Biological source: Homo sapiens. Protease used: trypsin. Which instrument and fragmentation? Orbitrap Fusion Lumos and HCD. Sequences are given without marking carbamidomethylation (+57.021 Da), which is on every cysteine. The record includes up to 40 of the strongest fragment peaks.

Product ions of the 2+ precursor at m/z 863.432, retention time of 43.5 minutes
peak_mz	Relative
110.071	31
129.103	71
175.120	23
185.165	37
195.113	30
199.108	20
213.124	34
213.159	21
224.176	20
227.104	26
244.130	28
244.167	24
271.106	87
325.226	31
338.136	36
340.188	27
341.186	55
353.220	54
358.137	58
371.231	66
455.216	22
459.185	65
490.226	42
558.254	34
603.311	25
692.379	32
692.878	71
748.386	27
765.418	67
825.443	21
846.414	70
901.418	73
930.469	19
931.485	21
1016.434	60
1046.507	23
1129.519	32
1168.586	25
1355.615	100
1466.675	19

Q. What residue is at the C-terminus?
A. It is aspartate (D).

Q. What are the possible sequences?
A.
#1 KIEPELDGSAQVTSHD	fairly confident, 90%

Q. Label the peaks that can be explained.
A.
110.071	imm H
199.108	internal EP-28
224.176	b2-18
227.104	internal EP
271.106	y2
340.188	internal IEP
353.220	b3-18
358.137	y3
371.231	b3
455.216	internal PELD
459.185	y4
558.254	y5
825.443	b7
1016.434	y10
1129.519	y11
1168.586	b11
1355.615	y13

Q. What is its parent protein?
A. Glucose-6-phosphate isomerase (GPI, P06744), residues 524 to 539.

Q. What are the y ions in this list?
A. y2, y3, y4, y5, y10, y11 and y13.

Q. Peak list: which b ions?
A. b3, b7 and b11.

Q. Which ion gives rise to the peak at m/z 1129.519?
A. The peak at m/z 1129.519 is the ion y11, which here means the last 11 residues (LDGSAQVTSHD), charge 1+.